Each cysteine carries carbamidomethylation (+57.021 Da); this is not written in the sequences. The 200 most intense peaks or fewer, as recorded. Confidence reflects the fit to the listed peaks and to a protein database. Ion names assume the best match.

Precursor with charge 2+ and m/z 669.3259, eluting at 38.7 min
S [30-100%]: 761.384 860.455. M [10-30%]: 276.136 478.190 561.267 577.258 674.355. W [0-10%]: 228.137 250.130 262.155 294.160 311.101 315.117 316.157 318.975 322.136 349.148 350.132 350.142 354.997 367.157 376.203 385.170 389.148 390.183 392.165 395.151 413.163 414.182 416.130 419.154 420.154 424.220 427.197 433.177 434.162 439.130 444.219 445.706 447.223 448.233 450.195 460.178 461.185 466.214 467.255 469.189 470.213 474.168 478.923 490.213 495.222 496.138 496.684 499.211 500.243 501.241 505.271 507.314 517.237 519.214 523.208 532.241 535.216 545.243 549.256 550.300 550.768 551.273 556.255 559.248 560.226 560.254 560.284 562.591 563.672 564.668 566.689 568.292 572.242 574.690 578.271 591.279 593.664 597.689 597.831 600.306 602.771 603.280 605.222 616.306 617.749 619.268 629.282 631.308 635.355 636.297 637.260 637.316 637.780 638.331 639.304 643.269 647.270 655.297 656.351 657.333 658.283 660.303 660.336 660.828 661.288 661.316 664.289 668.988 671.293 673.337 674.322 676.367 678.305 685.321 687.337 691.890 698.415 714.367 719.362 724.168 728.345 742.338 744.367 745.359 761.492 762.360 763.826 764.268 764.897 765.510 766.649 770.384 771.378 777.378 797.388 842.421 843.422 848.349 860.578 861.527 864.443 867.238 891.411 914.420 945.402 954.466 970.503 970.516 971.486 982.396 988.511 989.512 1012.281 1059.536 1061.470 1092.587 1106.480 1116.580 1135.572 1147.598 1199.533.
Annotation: y4 = 447.223, y5 +N = 561.267, y6 +L = 674.355, y7 +S = 761.384, y8 +V = 860.455, y9 +Q = 988.511, y10 +F = 1135.572, y10 2+ = 568.292, b3 +SDF = 350.132, b4 +Q = 478.190, b5 +V = 577.258, b6 +S = 664.289, b7 +L = 777.378, b8 +N = 891.411, y3-NH3 = 316.157, y6-NH3 = 657.333, y9-H2O = 970.503, y9-NH3 = 971.486, b4-H2O = 460.178, b5-H2O = 559.248, b5-NH3 = 560.226, a3 = 322.136, a4 = 450.195, a6 = 636.297, y9 isotope = 989.512
Plausible peptides:
1. SDFQVSLNNASR (prob. 99%)
PTMs: none
Chemical formula: C55H88N18O21
Monoisotopic mass: 1336.6371 Da
Share of listed intensity explained: 60%
Order taken from the database: S1-D2, N9-R12

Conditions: Sample origin: Bos taurus. Sample conditions: material: pool of 4 embryos; time: 8-12 cell stage. Digestion protease: trypsin. Data acquired on timsTOF.